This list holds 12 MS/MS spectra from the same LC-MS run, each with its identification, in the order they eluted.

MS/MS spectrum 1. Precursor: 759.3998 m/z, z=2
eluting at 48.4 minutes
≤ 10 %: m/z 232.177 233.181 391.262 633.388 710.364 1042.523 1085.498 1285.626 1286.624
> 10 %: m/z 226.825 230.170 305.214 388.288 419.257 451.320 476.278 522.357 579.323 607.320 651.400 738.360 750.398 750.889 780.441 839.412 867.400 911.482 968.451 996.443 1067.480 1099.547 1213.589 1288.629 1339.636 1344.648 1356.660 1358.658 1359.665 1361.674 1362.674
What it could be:
  [TMTpro]-NGMMEEAK[TMTpro] - secure, 99%
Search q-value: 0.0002
Stretches of unproven order: none
Ions assigned:
* 305.214 = intact tag
* 391.262 = a1
* 419.257 = b1
* 451.320 = y1
* 476.278 = b2
* 522.357 = y2
* 579.323 = a3
* 607.320 = b3
* 633.388 = y3-H2O
* 651.400 = y3
* 710.364 = a4
* 738.360 = b4
* 750.398 = prec-H2O 2+
* 750.889 = prec-NH3 2+
* 780.441 = y4
* 839.412 = a5
* 867.400 = b5
* 911.482 = y5
* 968.451 = a6
* 996.443 = b6
* 1042.523 = y6
* 1067.480 = b7
* 1099.547 = y7

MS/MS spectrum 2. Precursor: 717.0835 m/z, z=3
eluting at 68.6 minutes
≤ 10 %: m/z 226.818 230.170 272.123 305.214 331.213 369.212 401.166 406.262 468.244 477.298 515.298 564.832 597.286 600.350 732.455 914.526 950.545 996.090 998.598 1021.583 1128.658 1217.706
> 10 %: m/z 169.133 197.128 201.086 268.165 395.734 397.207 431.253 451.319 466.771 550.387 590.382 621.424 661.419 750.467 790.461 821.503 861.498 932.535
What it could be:
  [TMTpro]-TAIAEAAPVAEAEAVK[TMTpro] - secure, 99%
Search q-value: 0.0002
Stretches of unproven order: P8-V9
Ions assigned:
* 169.133 = int(PV-CO)
* 197.128 = int(PV)
* 201.086 = int(AE)
* 268.165 = int(APV)
* 272.123 = int(AEA)
* 305.214 = intact tag
* 397.207 = int(PVAE)
* 401.166 = int(AEAE)
* 406.262 = b1
* 451.319 = y1
* 466.771 = y6-H2O 2+
* 468.244 = int(PVAEA)
* 477.298 = b2
* 550.387 = y2
* 590.382 = b3
* 597.286 = int(PVAEAE)
* 600.350 = y9-H2O 2+
* 621.424 = y3
* 661.419 = b4
* 732.455 = y4-H2O
* 750.467 = y4
* 790.461 = b5
* 821.503 = y5
* 861.498 = b6
* 914.526 = b7-H2O
* 932.535 = b7
* 950.545 = y6
* 1021.583 = y7
* 1128.658 = b9
* 1217.706 = y9

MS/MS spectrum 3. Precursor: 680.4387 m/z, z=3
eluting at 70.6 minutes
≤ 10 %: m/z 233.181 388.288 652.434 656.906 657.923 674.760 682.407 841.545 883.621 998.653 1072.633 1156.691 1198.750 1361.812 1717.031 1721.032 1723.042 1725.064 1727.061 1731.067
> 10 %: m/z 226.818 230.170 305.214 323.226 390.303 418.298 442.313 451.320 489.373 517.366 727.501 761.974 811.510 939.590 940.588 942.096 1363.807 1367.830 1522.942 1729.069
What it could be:
  [TMTpro]-LVPLNSIDK[TMTpro]K[TMTpro] - secure, 99%
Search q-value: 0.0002
Stretches of unproven order: P3-L4, S6-I7
Ions assigned:
* 305.214 = intact tag
* 390.303 = a1
* 418.298 = b1
* 442.313 = y2 2+
* 451.320 = y1
* 489.373 = a2
* 517.366 = b2
* 656.906 = y6 2+
* 674.760 = prec-NH3 3+
* 727.501 = b4
* 761.974 = y8 2+
* 811.510 = y9 2+
* 841.545 = b5
* 883.621 = y2
* 998.653 = y3
* 1156.691 = b8
* 1522.942 = y8

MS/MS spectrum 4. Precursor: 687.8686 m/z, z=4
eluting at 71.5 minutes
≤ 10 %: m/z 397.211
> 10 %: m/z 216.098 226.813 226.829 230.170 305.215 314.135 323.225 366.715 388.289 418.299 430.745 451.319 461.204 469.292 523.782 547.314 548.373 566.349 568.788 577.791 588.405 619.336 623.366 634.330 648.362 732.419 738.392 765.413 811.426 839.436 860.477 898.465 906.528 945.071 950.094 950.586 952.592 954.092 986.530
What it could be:
  [TMTpro]-GGQTYSQQLVVTETLTDGDK[TMTpro] - probable, 90%
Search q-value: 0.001
Stretches of unproven order: G1-Q3, Q7-L15
Ions assigned:
* 305.215 = intact tag
* 451.319 = y1
* 547.314 = b3
* 566.349 = y2
* 623.366 = y3
* 648.362 = b4
* 738.392 = y4
* 811.426 = b5
* 839.436 = y5
* 898.465 = b6

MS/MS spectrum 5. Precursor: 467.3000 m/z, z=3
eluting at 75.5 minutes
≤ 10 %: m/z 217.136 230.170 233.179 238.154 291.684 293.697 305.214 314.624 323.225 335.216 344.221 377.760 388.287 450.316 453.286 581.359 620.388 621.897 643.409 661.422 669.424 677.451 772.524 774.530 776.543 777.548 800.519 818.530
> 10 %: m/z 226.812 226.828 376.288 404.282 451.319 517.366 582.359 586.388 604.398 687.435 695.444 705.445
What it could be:
  [TMTpro]-VISTLMK[TMTpro] - secure, 99%
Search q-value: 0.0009
Stretches of unproven order: none
Ions assigned:
* 291.684 = y2 2+
* 305.214 = intact tag
* 376.288 = a1
* 404.282 = b1
* 451.319 = y1
* 517.366 = b2
* 582.359 = y2
* 586.388 = b3-H2O
* 604.398 = b3
* 677.451 = a4
* 687.435 = b4-H2O
* 695.444 = y3
* 705.445 = b4
* 800.519 = b5-H2O
* 818.530 = b5

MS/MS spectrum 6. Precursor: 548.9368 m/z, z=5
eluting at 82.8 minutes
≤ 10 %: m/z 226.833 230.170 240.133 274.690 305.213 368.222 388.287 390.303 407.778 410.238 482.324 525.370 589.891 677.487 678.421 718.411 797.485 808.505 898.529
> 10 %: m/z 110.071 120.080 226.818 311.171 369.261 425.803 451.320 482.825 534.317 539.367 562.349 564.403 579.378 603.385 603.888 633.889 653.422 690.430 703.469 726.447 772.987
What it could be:
  [TMTpro]-K[TMTpro]LNIEVPAAAVQTAFQK[TMTpro] - secure, 99%
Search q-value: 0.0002
Stretches of unproven order: P7-A9, V11-Q12
Ions assigned:
* 120.080 = F immonium
* 240.133 = int(PAA)
* 305.213 = intact tag
* 311.171 = int(PAAA)
* 369.261 = b1 2+
* 410.238 = int(PAAAV)
* 425.803 = b2 2+
* 451.320 = y1
* 482.825 = b3 2+
* 539.367 = b4 2+
* 562.349 = y2-NH3
* 579.378 = y2
* 603.888 = b5 2+
* 653.422 = b6 2+
* 718.411 = y11 2+
* 726.447 = y3
* 772.987 = b9 2+
* 797.485 = y4
* 808.505 = b10 2+
* 898.529 = y5

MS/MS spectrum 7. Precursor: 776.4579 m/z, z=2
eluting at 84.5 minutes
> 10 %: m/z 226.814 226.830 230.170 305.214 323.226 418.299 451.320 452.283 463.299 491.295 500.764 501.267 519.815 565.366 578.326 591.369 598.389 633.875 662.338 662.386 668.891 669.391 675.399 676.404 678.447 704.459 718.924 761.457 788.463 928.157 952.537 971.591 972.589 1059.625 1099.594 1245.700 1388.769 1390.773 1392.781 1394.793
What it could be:
  [TMTpro]-FIIMEYK[TMTpro] - probable, 85%
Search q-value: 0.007
Stretches of unproven order: M4-Y6
Ions assigned:
* 305.214 = intact tag
* 451.320 = y1
* 452.283 = b1
* 565.366 = b2
* 678.447 = b3

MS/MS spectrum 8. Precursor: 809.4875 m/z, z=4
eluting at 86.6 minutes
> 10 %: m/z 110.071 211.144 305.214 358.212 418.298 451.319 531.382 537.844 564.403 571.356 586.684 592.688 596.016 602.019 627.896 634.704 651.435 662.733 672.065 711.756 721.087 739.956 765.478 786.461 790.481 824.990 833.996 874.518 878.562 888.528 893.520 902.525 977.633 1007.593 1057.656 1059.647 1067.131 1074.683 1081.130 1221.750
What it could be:
  [TMTpro]-LLEVDK[TMTpro]ATTSHPLFPVLNSLK[TMTpro] - secure, 99%
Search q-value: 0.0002
Stretches of unproven order: E3-D5, K6-T8, P12-L13
Ions assigned:
* 110.071 = H immonium
* 211.144 = int(PL)
* 305.214 = intact tag
* 358.212 = int(PLF)
* 418.298 = b1
* 451.319 = y1
* 531.382 = b2
* 537.844 = y7 2+
* 564.403 = y2
* 602.019 = b11 3+
* 651.435 = y3
* 672.065 = b13 3+
* 721.087 = b14 3+
* 739.956 = b8 2+
* 765.478 = y4
* 786.461 = b16 3+
* 790.481 = b9 2+
* 824.990 = b10-H2O 2+
* 833.996 = b10 2+
* 874.518 = b5
* 878.562 = y5
* 893.520 = b11-H2O 2+
* 902.525 = b11 2+
* 977.633 = y6
* 1007.593 = b13 2+
* 1057.656 = y7-NH3
* 1074.683 = y7
* 1081.130 = b14 2+
* 1221.750 = y8

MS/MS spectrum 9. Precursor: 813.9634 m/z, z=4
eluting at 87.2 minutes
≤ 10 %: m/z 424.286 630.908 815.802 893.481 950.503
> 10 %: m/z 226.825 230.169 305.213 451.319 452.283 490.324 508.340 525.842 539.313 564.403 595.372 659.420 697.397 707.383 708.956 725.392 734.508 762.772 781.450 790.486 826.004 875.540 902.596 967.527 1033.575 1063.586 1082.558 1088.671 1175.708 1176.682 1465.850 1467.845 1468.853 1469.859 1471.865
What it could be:
  [TMTpro]-K[TMTpro]LEAPLGVYAVLGNHDWWSGK[TMTpro] - secure, 99%
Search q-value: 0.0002
Stretches of unproven order: K1-E3, P5-L6, L12-H15
Ions assigned:
* 305.213 = intact tag
* 451.319 = y1
* 490.324 = b3 2+
* 508.340 = y2
* 525.842 = b4 2+
* 595.372 = y3
* 630.908 = b6 2+
* 659.420 = b7 2+
* 708.956 = b8 2+
* 762.772 = b16 3+
* 781.450 = y4
* 790.486 = b9 2+
* 826.004 = b10 2+
* 875.540 = b11 2+
* 950.503 = y5-NH3
* 967.527 = y5
* 1082.558 = y6

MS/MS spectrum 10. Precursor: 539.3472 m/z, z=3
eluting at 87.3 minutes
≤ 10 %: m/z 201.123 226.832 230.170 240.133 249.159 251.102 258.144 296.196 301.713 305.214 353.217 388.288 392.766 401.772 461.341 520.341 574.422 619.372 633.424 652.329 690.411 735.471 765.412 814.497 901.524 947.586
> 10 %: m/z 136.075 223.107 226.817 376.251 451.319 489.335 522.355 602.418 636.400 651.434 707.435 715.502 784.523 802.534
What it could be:
  [TMTpro]-ALLISYLSK[TMTpro] - secure, 99%
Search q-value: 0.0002
Stretches of unproven order: L7-S8
Ions assigned:
* 136.075 = Y immonium
* 201.123 = int(IS)
* 223.107 = int(SY-CO)
* 251.102 = int(SY)
* 305.214 = intact tag
* 376.251 = b1
* 451.319 = y1
* 461.341 = a2
* 489.335 = b2
* 520.341 = y2-H2O
* 574.422 = a3
* 602.418 = b3
* 633.424 = y3-H2O
* 651.434 = y3
* 715.502 = b4
* 784.523 = b5-H2O
* 802.534 = b5
* 814.497 = y4
* 901.524 = y5
* 947.586 = b6-H2O

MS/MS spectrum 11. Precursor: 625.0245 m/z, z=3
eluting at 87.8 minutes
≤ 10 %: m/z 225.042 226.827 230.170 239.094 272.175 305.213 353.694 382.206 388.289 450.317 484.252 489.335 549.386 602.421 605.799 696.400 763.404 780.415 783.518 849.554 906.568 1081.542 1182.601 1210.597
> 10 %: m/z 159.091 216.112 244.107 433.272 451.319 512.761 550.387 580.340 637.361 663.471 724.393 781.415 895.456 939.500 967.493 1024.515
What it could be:
  [TMTpro]-QFGSGWGWLVK[TMTpro] - secure, 99%
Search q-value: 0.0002
Stretches of unproven order: none
Ions assigned:
* 159.091 = W immonium
* 216.112 = int(GW-CO)
* 244.107 = int(GW)
* 305.213 = intact tag
* 433.272 = b1
* 451.319 = y1
* 550.387 = y2
* 580.340 = b2
* 637.361 = b3
* 663.471 = y3
* 696.400 = a4
* 724.393 = b4
* 763.404 = b5-H2O
* 781.415 = b5
* 849.554 = y4
* 906.568 = y5
* 939.500 = a6
* 967.493 = b6
* 1024.515 = b7
* 1182.601 = a8
* 1210.597 = b8

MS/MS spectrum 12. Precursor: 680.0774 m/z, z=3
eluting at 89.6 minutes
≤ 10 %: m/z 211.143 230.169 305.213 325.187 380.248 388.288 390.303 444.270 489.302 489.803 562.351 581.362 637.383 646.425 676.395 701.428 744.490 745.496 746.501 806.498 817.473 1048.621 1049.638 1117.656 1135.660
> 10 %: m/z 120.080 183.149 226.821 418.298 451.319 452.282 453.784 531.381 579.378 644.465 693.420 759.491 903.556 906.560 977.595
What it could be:
  [TMTpro]-ILLDFAASPLNQK[TMTpro] - probable, 90%
  [TMTpro]-ILLDFAASPINQK[TMTpro] - outside chance, 5%
These differ only by I and L, which have the same mass.
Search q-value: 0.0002
Stretches of unproven order: A7-S8
Ions assigned for the first candidate:
* 120.080 = F immonium
* 183.149 = int(PL-CO)
* 211.143 = int(PL)
* 305.213 = intact tag
* 325.187 = int(PLN)
* 390.303 = a1
* 418.298 = b1
* 451.319 = y1
* 452.282 = y5 2+
* 531.381 = b2
* 562.351 = y2-NH3
* 579.378 = y2
* 644.465 = b3
* 676.395 = y3-NH3
* 693.420 = y3
* 759.491 = b4
* 806.498 = y4
* 903.556 = y5
* 906.560 = b5
* 977.595 = b6
* 1117.656 = b8-H2O
* 1135.660 = b8

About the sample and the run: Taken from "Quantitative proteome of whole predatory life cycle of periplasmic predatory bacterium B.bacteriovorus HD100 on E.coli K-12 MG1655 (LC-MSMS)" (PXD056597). Biological source: Bdellovibrio bacteriovorus HD100. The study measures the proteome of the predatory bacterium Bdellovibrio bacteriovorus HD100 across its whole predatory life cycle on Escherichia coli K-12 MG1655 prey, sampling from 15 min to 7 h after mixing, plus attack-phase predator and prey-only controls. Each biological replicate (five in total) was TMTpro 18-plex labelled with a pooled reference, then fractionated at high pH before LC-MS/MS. Cell pellets boiled in SDS/DTT, SP3 cleanup, trypsin digestion, TMTpro 18-plex labelling with pooled reference, high-pH reversed-phase prefractionation into 9 pools, nano-LC C18 DDA on Orbitrap with HCD. Experimental condition: strain: HD100 and K-12 MG1655; material: cell pellet; genotype: wild type; medium: Ca/HEPES buffer. The enzyme used for digestion was trypsin. The instrument used was Orbitrap Fusion Lumos.